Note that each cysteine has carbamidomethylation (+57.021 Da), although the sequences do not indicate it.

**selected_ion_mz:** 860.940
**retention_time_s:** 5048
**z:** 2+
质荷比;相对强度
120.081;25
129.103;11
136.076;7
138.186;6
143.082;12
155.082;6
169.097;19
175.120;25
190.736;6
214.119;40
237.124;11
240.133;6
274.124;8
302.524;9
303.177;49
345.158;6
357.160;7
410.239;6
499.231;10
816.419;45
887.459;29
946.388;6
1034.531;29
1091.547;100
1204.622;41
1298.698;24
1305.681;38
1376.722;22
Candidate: AAAMATLGFAGVEIDGAR
How sure: 0.99
Mods: none | Chemical formula: C74H121N21O24S | Measured neutral mass: 1719.865 Da
Fragment ions: 120.081 F immonium, 143.082 b2, 175.120 y1, 214.119 b3, 274.124 internal AAM, 303.177 y3, 345.158 b4, 499.231 b6-H2O, 816.419 y8, 887.459 y9, 1034.531 y10, 1091.547 y11, 1204.622 y12, 1305.681 y13, 1376.722 y14

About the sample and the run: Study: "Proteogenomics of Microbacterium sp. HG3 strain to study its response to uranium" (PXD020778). Sample from Microbacterium sp. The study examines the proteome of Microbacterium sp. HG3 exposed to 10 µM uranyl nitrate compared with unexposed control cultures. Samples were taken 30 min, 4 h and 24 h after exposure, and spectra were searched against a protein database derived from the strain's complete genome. Experimental condition: strain: HG3. Cleaved with trypsin. For these measurements the instrument was Q Exactive HF.